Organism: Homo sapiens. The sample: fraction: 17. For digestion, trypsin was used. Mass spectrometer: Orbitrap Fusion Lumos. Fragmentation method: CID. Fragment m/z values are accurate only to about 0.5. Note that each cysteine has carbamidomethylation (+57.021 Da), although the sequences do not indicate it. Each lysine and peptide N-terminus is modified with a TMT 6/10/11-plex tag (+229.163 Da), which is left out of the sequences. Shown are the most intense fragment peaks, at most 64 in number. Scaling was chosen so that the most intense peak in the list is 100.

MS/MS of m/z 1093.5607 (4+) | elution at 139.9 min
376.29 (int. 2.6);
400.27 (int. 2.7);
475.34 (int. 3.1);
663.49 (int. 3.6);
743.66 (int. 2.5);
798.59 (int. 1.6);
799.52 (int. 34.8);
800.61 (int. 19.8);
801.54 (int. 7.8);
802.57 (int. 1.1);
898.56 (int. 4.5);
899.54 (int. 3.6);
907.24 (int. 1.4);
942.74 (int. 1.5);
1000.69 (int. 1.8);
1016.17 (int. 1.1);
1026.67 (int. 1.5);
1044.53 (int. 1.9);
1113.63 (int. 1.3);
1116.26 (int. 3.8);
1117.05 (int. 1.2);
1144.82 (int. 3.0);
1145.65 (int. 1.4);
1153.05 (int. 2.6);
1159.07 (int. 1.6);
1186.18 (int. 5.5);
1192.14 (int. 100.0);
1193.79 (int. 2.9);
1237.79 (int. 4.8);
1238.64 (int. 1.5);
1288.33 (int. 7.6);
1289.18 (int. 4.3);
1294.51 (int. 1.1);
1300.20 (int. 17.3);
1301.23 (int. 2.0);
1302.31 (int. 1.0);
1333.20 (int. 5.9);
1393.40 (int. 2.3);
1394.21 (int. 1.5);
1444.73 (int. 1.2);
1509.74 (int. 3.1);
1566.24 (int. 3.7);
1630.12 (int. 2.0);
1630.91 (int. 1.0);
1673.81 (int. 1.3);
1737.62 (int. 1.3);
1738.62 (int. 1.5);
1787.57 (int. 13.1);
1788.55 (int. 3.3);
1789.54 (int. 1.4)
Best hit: QTRPVQSWLCDPDAM[Oxidation]EQGETPLTMLQSQVPNIVK, strong
Modifications: oxidation on M15
Calculated monoisotopic mass: 4370.2115 Da
Precursor mass error: +0.5 ppm
Matched intensity: 31%
Cleavages seen: 11 of 33
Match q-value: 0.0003
Protein's organism: Homo sapiens
Residues whose order the peaks leave open: Q1-L9, C10-Q17, G18-E19, P21-L22, T23-L25, S27-Q28, P30-I32
Ion assignments: {"y1": 376.29, "y2": 475.34, "y5": 799.52, "y5^2": 400.27, "y6": 898.56, "b9^2": 663.49, "b17^2": 1144.82, "b19^2": 1237.79, "b20^2": 1288.33, "b22^2": 1393.40, "b25^2": 1566.24, "b26^2": 1630.12, "y5 iso1": 800.61}